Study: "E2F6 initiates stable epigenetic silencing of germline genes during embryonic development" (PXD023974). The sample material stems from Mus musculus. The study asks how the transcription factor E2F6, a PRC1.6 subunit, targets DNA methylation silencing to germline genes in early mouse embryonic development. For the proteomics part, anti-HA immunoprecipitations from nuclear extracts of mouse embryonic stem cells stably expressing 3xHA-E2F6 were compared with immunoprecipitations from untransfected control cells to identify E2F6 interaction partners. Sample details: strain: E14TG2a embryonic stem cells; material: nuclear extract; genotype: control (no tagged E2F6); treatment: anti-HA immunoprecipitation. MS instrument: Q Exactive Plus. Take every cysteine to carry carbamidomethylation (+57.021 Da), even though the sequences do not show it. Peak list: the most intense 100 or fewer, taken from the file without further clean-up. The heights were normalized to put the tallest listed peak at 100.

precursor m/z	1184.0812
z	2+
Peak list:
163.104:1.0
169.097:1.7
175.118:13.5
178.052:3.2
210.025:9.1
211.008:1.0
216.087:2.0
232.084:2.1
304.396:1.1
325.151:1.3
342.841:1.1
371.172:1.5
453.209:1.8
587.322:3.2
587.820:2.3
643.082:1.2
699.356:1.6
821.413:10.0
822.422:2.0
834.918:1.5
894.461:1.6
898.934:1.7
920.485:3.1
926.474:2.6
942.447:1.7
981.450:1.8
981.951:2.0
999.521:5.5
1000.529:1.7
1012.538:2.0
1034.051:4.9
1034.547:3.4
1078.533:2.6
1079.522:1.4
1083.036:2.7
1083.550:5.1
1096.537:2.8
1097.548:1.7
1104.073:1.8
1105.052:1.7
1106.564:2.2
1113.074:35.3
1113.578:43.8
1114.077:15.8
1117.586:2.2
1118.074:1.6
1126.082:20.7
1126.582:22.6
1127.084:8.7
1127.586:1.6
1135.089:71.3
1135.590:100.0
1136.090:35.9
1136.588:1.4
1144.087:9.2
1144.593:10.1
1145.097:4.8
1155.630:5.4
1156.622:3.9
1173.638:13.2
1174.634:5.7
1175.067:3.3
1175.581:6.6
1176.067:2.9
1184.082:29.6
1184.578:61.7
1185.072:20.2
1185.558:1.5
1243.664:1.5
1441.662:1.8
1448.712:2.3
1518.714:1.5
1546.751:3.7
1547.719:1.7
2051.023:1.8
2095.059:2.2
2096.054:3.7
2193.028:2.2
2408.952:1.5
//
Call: MAPALSGANLTS[Phospho]PRVPLSAYDR
Confidence: 0.90
Alternatives: MAPALSGANLT[Phospho]SPRVPLSAYDR 0.05
Localization is not certain.
Precursor mass error: +1.0 ppm
Neutral mass: 2366.148 Da
Residues the ladder does not order: M1-A2, P3-A4, G7-A8, N9-L10, T11-S12, P13-R14, P16-A19, Y20-D21
Fragment ions (top candidate): 175.118 = y1 | 453.209 = y3 | 821.413 = y7 | 920.485 = y8 | 1173.638 = y10 | 1441.662 = y12 | 834.918 = y14++ | 898.934 = y16++ | 942.447 = y17++ | 1083.036 = y20++ | 371.172 = b4 | 699.356 = b8 | 926.474 = b10 | 1546.751 = b15 | 2193.028 = b21 | 1155.630 = y10-H2O | 2051.023 = y19-NH3 | 1034.051 = y20-H3PO4++ | 1096.537 = b12-H3PO4 | 2095.059 = b21-H3PO4 | 1135.089 = p-H3PO4++ | 1175.067 = p-H2O++ | 1175.581 = p-NH3++ | 1184.082 = p++ | 169.097 = internal-AP | 822.422 = y7 13C | 1034.547 = y20-H3PO4++ 13C | 1083.550 = y20++ 13C | 1097.548 = b12-H3PO4 13C | 1135.590 = p-H3PO4++ 13C | 1136.090 = p-H3PO4++ 13C2 | 1136.588 = p-H3PO4++ 13C3 | 1156.622 = y10-H2O 13C | 1174.634 = y10 13C | 1176.067 = p-NH3++ 13C | 1184.578 = p++ 13C | 1185.072 = p++ 13C2 | 1185.558 = p++ 13C3 | 2096.054 = b21-H3PO4 13C